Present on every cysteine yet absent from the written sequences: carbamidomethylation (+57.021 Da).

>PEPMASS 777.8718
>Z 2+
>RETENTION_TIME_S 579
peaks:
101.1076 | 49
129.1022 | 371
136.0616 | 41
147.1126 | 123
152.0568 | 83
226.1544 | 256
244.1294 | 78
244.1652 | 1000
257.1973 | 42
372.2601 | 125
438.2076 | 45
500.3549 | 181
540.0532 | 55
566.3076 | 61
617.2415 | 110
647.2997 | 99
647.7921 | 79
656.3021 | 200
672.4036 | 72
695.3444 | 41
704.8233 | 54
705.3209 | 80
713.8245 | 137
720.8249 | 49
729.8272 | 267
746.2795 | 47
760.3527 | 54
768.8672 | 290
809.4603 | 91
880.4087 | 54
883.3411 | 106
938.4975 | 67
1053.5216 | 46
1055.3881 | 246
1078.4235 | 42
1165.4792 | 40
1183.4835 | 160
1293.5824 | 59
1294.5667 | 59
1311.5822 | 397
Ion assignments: 147.1126 (y1 +K); 244.1652 (y2 +P); 372.2601 (y3 +K); 500.3549 (y4 +K); 672.4036 (y6 +GD); 809.4603 (y7 +H); 938.4975 (y8 +E); 1053.5216 (y9 +D); 713.8245 (y12 2+ +DEE); 244.1294 (b2 +KD); 617.2415 (b5 +EED); 746.2795 (b6 +E); 883.3411 (b7 +H); 1055.3881 (b9 +GD); 1183.4835 (b10 +K); 1311.5822 (b11 +K); 704.8233 (b12 2+ +P); 129.1022 (y1-H2O); 226.1544 (y2-H2O); 1165.4792 (b10-H2O); 1293.5824 (b11-H2O); 1294.5667 (b11-NH3); 101.1076 (a1); 768.8672 (prec-H2O 2+); 257.1973 (internal-KK); 438.2076 (internal-HGDK); 705.3209 (b12 2+ 13C)
Matches:
  KDEEDEHGDKKPK	99%
Formula: C64H103N19O26; Mass error: -2.0 ppm; Share of listed intensity explained: 79%; Species: Homo sapiens; Residues the ladder does not order: G8-D9

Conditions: The sample was taken from Homo sapiens. Recorded for this sample: run type: fraction series; strain: HCCLM3; material: cells; health: hepatocellular carcinoma; method: Q Exactive, data-dependent LC-MS/MS. Fragmentation technique: HCD.